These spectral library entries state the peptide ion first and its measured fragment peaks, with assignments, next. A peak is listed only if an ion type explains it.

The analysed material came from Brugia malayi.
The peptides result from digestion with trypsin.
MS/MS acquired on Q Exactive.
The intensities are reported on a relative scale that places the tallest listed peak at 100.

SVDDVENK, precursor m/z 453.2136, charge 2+
102.055	4	E immonium
129.103	20	y1-H2O
130.087	6	y1-NH3
147.113	7	y1
159.113	100	a2
187.108	16	b2
201.124	3	int VE-CO
203.067	4	int DD-CO
215.103	4	int VD
229.119	3	int VE
231.061	12	int DD
244.130	4	y2-NH3
261.156	10	y2
302.136	2	b3
330.130	4	int VDD
372.188	5	y3-H2O
390.200	3	y3
459.171	3	int DDVE
489.268	3	y4
604.294	4	y5
719.321	30	y6
Estimated confidence: 0.99

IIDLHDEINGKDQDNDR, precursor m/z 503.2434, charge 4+
110.072	100	H immonium
112.087	8	R-NH3 immonium
158.092	8	y1-NH3
175.119	48	y1
199.180	32	a2
364.124	11	int HDE-H2O
366.176	15	int DLH
382.135	8	int HDE
404.188	21	y3
481.202	7	int DLHD
556.922	10	y14³⁺
595.265	27	y15³⁺
595.598	34	y15³⁺ iso1
630.246	7	y5-NH3
632.959	20	y16³⁺
633.293	34	y16³⁺ iso1
647.273	19	y5
709.808	12	y12²⁺
762.299	27	y6
778.338	7	y13²⁺
Estimated confidence: 0.99